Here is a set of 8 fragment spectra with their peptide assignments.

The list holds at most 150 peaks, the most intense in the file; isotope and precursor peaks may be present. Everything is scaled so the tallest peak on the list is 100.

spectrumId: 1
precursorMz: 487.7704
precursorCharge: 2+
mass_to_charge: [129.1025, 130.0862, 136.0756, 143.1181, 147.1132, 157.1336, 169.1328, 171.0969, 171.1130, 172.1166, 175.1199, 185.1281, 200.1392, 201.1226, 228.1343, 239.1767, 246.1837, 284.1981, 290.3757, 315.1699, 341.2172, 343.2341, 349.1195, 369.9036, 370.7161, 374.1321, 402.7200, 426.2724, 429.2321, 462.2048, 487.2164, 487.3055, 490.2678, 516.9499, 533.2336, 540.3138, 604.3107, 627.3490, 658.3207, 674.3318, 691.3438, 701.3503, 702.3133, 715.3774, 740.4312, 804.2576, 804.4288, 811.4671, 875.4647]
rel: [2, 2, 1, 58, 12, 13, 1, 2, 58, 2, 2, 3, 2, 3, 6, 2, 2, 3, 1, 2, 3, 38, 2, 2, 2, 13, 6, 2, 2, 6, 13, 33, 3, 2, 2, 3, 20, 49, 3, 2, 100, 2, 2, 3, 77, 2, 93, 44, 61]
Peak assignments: 147.1132 (y1 +K); 246.1837 (y2 +V); 343.2341 (y3 +P); 490.2678 (y4 +M(+15.99)); 604.3107 (y5 +N); 691.3438 (y6 +S); 804.4288 (y7 +L); 402.7200 (y7^2+); 875.4647 (y8 +A); 171.1130 (b2 +VA); 284.1981 (b3 +L); 129.1025 (y1-H2O); 130.0862 (y1-NH3); 426.2724 (y4-CH4SO); 540.3138 (y5-CH4SO); 627.3490 (y6-CH4SO); 740.4312 (y7-CH4SO); 370.7161 (y7-CH4SO^2+); 811.4671 (y8-CH4SO); 429.2321 (y8-H2O^2+); 143.1181 (a2); 157.1336 (int AL-CO); 185.1281 (int AL); 201.1226 (int LS); 349.1195 (int SNM(+15.99)); 462.2048 (int LSNM(+15.99)); 172.1166 (b2 M+1)
Peptide: VALSNM(+15.99)PVK
P(correct): 99%

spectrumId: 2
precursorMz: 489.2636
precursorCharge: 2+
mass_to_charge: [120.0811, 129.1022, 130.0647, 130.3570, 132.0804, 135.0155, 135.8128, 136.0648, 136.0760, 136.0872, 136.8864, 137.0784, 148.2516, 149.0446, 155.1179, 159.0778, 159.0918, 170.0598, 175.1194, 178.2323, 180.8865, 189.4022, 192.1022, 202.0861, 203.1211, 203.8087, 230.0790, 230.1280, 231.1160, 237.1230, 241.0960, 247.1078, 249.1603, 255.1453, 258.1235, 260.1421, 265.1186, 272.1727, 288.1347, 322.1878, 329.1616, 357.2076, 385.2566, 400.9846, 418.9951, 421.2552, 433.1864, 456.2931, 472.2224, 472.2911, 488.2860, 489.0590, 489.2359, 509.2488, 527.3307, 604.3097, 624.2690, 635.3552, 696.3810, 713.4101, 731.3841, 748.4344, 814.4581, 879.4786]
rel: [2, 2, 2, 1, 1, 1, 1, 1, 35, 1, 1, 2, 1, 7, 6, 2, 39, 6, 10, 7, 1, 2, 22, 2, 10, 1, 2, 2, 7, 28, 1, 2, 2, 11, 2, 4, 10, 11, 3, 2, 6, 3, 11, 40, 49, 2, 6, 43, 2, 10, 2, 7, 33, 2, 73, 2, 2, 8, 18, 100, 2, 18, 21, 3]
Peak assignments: 175.1194 (y1 +R); 272.1727 (y2 +P); 385.2566 (y3 +L); 456.2931 (y4 +A); 527.3307 (y5 +A); 713.4101 (y6 +W); 357.2076 (y6^2+); 814.4581 (y7 +T); 265.1186 (b2 +YT); 255.1453 (y2-NH3); 696.3810 (y6-NH3); 247.1078 (b2-H2O); 433.1864 (b3-H2O); 237.1230 (a2); 230.1280 (int WA-CO); 258.1235 (int WA); 260.1421 (int TW-CO); 288.1347 (int TW); 329.1616 (int WAA); 136.0760 (imm. Y); 159.0918 (imm. W); 137.0784 (imm. Y M+1)
Peptide: YTWAALPR
P(correct): 99%

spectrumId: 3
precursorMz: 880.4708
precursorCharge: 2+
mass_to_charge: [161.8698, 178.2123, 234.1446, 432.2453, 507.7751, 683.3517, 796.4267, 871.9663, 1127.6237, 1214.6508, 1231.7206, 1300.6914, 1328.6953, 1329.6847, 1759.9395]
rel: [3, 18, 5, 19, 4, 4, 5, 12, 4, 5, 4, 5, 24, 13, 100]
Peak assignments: 234.1446 (y2 +SK); 432.2453 (y4 +PT); 683.3517 (b6); 796.4267 (b7 +I); 507.7751 (b9^2+ +FA); 1127.6237 (b10 +L); 1214.6508 (b11 +S); 1328.6953 (b12 +N); 871.9663 (prec-NH3^2+); 1759.9395 (prec)
Peptide: NTDRPVIFALSNPTSK
P(correct): 90%

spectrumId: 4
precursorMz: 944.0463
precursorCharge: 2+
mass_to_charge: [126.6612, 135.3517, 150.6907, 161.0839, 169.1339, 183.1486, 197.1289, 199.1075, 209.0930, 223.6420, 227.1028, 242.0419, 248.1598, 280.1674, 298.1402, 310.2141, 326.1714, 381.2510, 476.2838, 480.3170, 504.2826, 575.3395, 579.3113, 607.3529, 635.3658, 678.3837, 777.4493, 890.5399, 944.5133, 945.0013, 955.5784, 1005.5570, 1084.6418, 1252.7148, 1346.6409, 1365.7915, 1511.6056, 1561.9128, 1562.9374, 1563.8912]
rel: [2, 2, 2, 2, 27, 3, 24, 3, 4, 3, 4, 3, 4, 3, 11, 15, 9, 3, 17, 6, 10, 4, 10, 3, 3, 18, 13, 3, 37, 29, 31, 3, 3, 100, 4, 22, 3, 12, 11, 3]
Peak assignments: 248.1598 (y2 +TK); 575.3395 (y5 +VLD); 955.5784 (y9); 1252.7148 (y12 +PAE); 1365.7915 (y13 +L); 1561.9128 (y15 +PV); 227.1028 (b2 +EP); 326.1714 (b3 +V); 635.3658 (b6 +PVL); 209.0930 (b2-H2O); 504.2826 (b5-H2O); 199.1075 (a2); 169.1339 (int PV-CO); 197.1289 (int PV); 298.1402 (int PAE); 310.2141 (int PVL); 381.2510 (int VLPA); 480.3170 (int PIAVV); 579.3113 (int PAEPIA)
Peptide: EPVPVLPAEPIAVVLDTK
P(correct): 90%

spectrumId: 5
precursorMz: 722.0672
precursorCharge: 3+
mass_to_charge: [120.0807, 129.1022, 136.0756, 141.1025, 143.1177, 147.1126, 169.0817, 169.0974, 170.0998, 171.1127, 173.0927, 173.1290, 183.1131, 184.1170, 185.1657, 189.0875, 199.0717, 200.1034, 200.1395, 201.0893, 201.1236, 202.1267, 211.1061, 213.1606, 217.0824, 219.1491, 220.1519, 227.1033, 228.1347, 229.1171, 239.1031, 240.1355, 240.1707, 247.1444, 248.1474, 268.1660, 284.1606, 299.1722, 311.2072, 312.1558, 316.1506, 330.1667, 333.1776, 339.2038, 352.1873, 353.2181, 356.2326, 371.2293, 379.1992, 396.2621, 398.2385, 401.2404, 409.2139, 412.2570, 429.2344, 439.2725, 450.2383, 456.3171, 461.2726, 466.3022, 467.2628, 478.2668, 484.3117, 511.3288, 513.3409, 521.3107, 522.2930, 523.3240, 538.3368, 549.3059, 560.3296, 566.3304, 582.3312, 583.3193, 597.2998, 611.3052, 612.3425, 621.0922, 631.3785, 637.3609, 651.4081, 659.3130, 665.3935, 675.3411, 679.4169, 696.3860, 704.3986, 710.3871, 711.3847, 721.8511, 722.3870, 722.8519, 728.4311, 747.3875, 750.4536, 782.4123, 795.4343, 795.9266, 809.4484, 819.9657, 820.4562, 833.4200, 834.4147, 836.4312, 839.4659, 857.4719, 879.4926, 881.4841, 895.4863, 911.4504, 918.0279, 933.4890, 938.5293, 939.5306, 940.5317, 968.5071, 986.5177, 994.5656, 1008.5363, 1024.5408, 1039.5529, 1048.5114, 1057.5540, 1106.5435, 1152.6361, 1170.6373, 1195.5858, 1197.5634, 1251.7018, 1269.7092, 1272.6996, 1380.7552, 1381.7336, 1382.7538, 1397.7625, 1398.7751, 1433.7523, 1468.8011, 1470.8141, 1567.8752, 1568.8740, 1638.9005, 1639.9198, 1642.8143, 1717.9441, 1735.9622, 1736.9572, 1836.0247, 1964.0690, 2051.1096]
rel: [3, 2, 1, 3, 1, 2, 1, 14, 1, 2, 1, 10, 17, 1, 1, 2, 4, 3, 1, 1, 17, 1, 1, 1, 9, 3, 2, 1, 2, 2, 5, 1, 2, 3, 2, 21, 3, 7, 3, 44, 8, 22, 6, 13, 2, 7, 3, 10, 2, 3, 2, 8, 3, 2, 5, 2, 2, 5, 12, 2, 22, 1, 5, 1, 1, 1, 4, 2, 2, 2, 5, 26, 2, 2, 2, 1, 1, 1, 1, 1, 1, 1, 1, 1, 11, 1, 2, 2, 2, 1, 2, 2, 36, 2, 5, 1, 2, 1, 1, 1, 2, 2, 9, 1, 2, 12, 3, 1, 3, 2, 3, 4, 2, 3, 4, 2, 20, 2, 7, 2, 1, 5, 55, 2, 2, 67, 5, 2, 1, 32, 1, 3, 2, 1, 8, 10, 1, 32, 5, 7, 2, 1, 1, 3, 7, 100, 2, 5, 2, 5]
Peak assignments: 147.1126 (y1 +K); 333.1776 (y3 +GE); 461.2726 (y4 +K); 631.3785 (y6 +AV); 728.4311 (y7 +P); 857.4719 (y8 +E); 986.5177 (y9 +E); 1057.5540 (y10 +A); 1170.6373 (y11 +I); 1269.7092 (y12 +V); 1397.7625 (y13 +Q); 1468.8011 (y14 +A); 1567.8752 (y15 +V); 1638.9005 (y16 +A); 819.9657 (y16^2+); 1735.9622 (y17 +P); 918.0279 (y18^2+ +V); 1964.0690 (y19 +E); 2051.1096 (y20 +S); 201.1236 (b2 +IS); 330.1667 (b3 +E); 429.2344 (b4 +V); 696.3860 (b7 +PAV); 895.4863 (b9 +AQ); 994.5656 (b10 +V); 129.1022 (y1-H2O); 316.1506 (y3-NH3); 839.4659 (y8-H2O); 968.5071 (y9-H2O); 1039.5529 (y10-H2O); 1152.6361 (y11-H2O); 1251.7018 (y12-H2O); 1717.9441 (y17-H2O); 183.1131 (b2-H2O); 312.1558 (b3-H2O); 173.1290 (a2); 401.2404 (a4); 141.1025 (int PA-CO); 143.1177 (int AV-CO); 169.0974 (int PA); 171.1127 (int AV); 173.0927 (int AE-CO); 185.1657 (int VI-CO); 189.0875 (int SE-CO); 199.0717 (int SE-H2O); 200.1034 (int AQ); 200.1395 (int QV-CO); 201.0893 (int AE); 211.1061 (int EV-H2O); 213.1606 (int VI); 217.0824 (int SE); 227.1033 (int EP); 228.1347 (int QV); 229.1171 (int EV); 268.1660 (int VPA); 299.1722 (int VAQ); 339.2038 (int PAVA); 356.2326 (int AVKG); 396.2621 (int PAVK); 398.2385 (int VAQV); 412.2570 (int AQVI); 467.2628 (int PAVAQ); 566.3304 (int PAVAQV); 170.0998 (int PA M+1); 184.1170 (b2-H2O M+1); 202.1267 (b2 M+1); 1398.7751 (y13 M+1); 1568.8740 (y15 M+1); 1736.9572 (y17 M+1)
Peptide: ISEVPAVAQVIAEEPAVKGEK
P(correct): 99%

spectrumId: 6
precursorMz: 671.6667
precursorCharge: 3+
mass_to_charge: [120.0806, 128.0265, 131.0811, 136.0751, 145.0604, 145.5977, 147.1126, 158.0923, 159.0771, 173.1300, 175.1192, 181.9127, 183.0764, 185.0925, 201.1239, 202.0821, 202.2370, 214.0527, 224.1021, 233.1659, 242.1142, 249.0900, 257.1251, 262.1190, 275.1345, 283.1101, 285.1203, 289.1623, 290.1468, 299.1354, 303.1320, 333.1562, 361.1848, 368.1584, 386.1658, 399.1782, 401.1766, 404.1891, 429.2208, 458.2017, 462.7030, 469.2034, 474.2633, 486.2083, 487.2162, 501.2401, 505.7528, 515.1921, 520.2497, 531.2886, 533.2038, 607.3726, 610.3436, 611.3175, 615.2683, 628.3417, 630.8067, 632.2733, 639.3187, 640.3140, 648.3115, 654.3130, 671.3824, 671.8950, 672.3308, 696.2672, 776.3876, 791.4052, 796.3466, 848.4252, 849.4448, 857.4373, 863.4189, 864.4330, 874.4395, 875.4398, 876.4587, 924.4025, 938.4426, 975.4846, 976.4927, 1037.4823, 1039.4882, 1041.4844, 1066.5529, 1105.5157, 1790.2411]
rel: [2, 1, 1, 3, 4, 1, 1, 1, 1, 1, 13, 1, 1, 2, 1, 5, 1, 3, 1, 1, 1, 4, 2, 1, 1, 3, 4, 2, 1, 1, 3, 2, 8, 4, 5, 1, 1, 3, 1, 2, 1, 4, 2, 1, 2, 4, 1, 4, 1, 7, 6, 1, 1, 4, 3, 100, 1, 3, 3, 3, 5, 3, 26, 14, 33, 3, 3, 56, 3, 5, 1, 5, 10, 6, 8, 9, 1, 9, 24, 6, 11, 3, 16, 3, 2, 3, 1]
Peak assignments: 147.1126 (y1 +K); 776.3876 (y7); 863.4189 (y8 +S); 976.4927 (y9 +L); 262.1190 (b2 +NF); 399.1782 (b3 +H); 486.2083 (b4 +S); 796.3466 (b6 +FY); 924.4025 (b7 +Q); 462.7030 (b7^2+); 1037.4823 (b8 +L); 615.2683 (b5-H2O); 120.0806 (imm. F); 136.0751 (imm. Y)
Peptide: NFHSFYQLLSTNNAQTK
P(correct): 90%

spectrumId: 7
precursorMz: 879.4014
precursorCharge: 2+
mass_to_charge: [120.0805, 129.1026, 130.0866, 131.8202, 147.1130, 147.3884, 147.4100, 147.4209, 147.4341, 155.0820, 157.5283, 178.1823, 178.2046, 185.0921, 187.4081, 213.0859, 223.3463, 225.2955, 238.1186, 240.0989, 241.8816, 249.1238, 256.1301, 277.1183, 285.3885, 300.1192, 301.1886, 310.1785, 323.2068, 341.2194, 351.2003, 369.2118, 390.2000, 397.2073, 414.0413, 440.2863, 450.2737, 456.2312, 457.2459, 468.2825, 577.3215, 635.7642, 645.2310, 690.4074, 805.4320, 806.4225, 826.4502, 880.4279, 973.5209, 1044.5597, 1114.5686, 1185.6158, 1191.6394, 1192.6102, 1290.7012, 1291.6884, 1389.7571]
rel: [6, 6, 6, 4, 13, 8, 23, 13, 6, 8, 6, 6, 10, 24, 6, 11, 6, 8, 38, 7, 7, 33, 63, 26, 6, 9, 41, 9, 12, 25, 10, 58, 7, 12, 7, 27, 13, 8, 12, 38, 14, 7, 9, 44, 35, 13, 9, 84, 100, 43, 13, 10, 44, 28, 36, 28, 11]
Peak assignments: 147.1130 (y1 +K); 310.1785 (y2 +Y); 457.2459 (y3 +F); 826.4502 (y6 +QQL); 213.0859 (b2 +DP); 300.1192 (b3 +S); 645.2310 (b6 +C(+57.02)NA); 129.1026 (y1-H2O); 130.0866 (y1-NH3); 185.0921 (a2); 120.0805 (imm. F)
Peptide: DPSC(+57.02)NATWQQLFYK
P(correct): 90%

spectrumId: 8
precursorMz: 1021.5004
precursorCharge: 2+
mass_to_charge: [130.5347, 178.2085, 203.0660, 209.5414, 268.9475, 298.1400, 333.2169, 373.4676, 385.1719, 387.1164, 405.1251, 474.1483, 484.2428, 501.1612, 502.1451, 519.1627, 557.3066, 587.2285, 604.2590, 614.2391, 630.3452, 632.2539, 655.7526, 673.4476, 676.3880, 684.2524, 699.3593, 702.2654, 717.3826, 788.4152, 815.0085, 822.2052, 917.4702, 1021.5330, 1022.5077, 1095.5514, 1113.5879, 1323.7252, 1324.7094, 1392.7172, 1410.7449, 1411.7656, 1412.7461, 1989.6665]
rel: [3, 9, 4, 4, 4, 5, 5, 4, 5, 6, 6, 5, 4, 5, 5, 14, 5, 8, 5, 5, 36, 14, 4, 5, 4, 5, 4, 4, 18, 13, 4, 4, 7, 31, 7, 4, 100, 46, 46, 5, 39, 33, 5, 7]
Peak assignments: 333.2169 (y3 +SVK); 630.3452 (y6 +PAE); 717.3826 (y7 +S); 788.4152 (y8 +A); 917.4702 (y9 +E); 1113.5879 (y11 +PV); 1323.7252 (y13 +PL); 1410.7449 (y14 +S); 203.0660 (b2 +SD); 405.1251 (b4 +SD); 519.1627 (b5 +N); 632.2539 (b6 +I); 699.3593 (y7-H2O); 1095.5514 (y11-H2O); 1392.7172 (y14-H2O); 387.1164 (b4-H2O); 501.1612 (b5-H2O); 502.1451 (b5-NH3); 614.2391 (b6-H2O); 702.2654 (b7-NH3); 604.2590 (a6); 298.1400 (int PAE); 385.1719 (int EASP); 484.2428 (int PVEAS)
Peptide: SDSDNISPLPVEASPAESVK
P(correct): 99%

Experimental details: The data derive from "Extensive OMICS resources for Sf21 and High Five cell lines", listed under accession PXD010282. Organisms in this study: Spodoptera frugiperda and Trichoplusia ni. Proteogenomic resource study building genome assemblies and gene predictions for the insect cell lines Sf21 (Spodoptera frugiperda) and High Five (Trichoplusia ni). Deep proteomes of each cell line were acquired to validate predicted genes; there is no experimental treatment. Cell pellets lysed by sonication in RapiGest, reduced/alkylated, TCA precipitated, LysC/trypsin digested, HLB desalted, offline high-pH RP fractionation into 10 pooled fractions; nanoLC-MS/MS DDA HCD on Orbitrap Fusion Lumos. enzyme=trypsin. Charge deconvolution was applied to those fragments whose charge was readable.